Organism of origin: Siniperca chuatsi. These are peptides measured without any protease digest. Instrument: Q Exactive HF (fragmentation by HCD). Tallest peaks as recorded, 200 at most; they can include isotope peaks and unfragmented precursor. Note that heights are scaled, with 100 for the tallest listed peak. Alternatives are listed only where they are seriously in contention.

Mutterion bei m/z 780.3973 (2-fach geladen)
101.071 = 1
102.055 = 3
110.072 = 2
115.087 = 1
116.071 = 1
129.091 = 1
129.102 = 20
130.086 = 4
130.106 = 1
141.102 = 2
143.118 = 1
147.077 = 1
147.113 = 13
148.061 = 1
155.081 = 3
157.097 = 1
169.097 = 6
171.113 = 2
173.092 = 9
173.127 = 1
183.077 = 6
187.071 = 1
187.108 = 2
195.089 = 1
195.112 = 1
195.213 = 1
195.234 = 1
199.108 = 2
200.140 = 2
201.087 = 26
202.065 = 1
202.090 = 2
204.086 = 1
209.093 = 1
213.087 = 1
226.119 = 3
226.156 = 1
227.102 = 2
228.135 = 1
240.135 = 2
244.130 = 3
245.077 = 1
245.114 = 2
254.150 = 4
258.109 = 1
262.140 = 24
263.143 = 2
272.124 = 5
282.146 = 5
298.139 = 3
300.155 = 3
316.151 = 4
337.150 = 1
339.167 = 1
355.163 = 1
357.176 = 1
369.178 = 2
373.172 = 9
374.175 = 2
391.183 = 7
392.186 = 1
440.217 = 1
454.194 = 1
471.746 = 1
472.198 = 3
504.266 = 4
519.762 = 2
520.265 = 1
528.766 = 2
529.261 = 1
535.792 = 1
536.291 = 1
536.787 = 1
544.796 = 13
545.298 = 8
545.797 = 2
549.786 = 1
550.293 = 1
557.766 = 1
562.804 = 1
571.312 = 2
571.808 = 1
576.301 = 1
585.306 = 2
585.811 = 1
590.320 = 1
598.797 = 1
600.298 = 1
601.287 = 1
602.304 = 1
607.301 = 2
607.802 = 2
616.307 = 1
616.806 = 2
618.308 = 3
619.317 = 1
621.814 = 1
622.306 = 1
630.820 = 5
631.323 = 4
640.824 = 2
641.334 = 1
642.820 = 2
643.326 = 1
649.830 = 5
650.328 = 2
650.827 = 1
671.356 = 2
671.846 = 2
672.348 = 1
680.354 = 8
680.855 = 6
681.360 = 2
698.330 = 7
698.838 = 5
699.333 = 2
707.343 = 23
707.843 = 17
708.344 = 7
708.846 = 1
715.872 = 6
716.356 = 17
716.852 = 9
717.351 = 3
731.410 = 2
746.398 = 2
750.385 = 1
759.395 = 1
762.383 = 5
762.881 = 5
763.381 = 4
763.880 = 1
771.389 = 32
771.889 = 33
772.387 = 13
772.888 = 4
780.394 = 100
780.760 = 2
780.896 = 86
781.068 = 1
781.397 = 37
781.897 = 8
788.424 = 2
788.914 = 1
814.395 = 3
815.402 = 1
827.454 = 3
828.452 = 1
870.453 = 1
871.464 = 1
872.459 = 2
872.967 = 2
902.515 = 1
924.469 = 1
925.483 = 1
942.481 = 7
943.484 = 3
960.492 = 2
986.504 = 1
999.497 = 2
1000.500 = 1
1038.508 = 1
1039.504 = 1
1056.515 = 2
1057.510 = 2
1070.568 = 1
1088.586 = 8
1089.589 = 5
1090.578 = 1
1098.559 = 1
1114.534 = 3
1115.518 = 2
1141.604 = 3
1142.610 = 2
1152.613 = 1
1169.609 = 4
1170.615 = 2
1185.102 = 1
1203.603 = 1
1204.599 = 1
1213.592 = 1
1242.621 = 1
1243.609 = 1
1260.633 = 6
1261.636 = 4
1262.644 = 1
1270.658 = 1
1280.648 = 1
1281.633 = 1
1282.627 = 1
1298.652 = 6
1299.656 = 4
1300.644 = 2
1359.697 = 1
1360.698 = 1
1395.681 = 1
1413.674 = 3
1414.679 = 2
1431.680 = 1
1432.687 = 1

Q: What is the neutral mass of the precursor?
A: M = (m/z − 1.00728) × 2 = 1558.780 Da.

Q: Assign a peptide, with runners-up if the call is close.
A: EAVGDWRKNIEDK - 99%

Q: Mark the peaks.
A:
102.055: a1
129.102: y1-18
130.086: y1-17
130.106: y1-18 13C
143.118: AV-28 internal
147.113: y1
157.097: VG internal
171.113: AV internal
173.092: a2
183.077: b2-18
200.140: NI-28 internal
201.087: b2
202.090: b2 13C
228.135: NI internal
244.130: y2-18
245.077: ED internal
245.114: y2-17
262.140: y2
263.143: y2 13C
272.124: VGD internal
282.146: b3-18
300.155: b3
339.167: b4-18
357.176: b4
373.172: y3-18
374.175: y3-18 13C
391.183: y3
392.186: y3 13C
454.194: b5-18
471.746: b8^2
472.198: b5
504.266: y4
519.762: b9-18^2
520.265: b9-18^2 13C
528.766: b9^2
535.792: y8-18^2
536.291: y8-18^2 13C
544.796: y8^2
545.298: y8^2 13C
545.797: y8^2 13C2
576.301: b10-18^2
585.306: b10^2
585.811: b10^2 13C
600.298: y5-18
601.287: y5-17
602.304: y9^2
618.308: y5
619.317: y5 13C
621.814: y10-18^2
622.306: y10-17^2
630.820: y10^2
631.323: y10^2 13C
640.824: b11-18^2
649.830: b11^2
650.328: b11^2 13C
650.827: b11^2 13C2
671.846: y11-17^2
672.348: y11-17^2 13C
680.354: y11^2
680.855: y11^2 13C
681.360: y11^2 13C2
698.330: b12-18^2
707.343: b12^2
707.843: b12^2 13C
708.344: b12^2 13C2
708.846: b12^2 13C3
715.872: y12^2
746.398: y6
771.389: p-18^2
771.889: p-18^2 13C
772.387: p-18^2 13C2
772.888: p-18^2 13C3
780.394: p^2
780.896: p^2 13C
781.397: p^2 13C2
781.897: p^2 13C3
924.469: b8-18
942.481: b8
943.484: b8 13C
1038.508: b9-18
1039.504: b9-17
1056.515: b9
1057.510: b9 13C
1070.568: y8-18
1088.586: y8
1089.589: y8 13C
1141.604: a10
1142.610: a10 13C
1169.609: b10
1170.615: b10 13C
1203.603: y9
1204.599: y9 13C
1242.621: y10-18
1243.609: y10-17
1260.633: y10
1261.636: y10 13C
1262.644: y10 13C2
1270.658: a11
1280.648: b11-18
1281.633: b11-17
1282.627: b11-17 13C
1298.652: b11
1299.656: b11 13C
1359.697: y11
1360.698: y11 13C
1413.674: b12
1414.679: b12 13C

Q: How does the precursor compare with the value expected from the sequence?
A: The deviation from the calculated m/z of 780.3943 is +3.9 ppm.

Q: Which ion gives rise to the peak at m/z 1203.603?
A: You are looking at y9 at m/z 1203.603, which corresponds to the last 9 residues (DWRKNIEDK), charge 1+.

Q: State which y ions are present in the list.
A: y1, y2, y3, y4, y5, y6, y8, y9, y10, y11 and y12.